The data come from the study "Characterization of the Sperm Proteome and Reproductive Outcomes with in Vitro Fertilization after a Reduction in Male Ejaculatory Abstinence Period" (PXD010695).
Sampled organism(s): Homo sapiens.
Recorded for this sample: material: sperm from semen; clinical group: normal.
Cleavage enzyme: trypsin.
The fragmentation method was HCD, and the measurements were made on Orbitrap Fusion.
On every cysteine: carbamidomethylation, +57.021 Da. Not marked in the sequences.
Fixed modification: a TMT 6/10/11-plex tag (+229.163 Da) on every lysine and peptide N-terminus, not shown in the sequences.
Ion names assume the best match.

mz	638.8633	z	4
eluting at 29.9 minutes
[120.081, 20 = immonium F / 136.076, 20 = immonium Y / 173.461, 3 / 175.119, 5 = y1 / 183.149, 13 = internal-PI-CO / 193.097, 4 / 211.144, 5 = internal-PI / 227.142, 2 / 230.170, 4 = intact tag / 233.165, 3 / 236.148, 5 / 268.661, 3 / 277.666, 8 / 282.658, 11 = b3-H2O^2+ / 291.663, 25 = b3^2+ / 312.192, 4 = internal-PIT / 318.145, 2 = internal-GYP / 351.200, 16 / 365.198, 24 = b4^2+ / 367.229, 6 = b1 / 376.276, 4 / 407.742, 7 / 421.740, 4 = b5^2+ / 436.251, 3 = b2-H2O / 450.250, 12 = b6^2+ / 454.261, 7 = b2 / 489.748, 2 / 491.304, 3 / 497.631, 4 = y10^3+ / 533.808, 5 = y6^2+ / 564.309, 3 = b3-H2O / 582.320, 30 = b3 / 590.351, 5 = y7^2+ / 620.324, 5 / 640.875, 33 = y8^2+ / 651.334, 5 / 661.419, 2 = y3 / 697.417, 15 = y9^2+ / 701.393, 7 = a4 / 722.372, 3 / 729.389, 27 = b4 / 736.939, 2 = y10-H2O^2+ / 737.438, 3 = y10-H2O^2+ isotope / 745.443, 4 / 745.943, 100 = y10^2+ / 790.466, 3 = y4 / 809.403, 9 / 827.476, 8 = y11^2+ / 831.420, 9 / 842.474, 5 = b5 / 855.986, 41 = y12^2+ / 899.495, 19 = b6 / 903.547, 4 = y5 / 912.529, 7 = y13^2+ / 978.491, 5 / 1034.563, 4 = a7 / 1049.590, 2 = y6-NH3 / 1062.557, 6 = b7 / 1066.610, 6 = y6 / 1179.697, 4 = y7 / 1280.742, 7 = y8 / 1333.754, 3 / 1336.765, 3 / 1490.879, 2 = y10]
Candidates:
1) HSQFIGYPITLYLEKER | 0.60
2) HSQFLGYPITLYLEKER | 0.40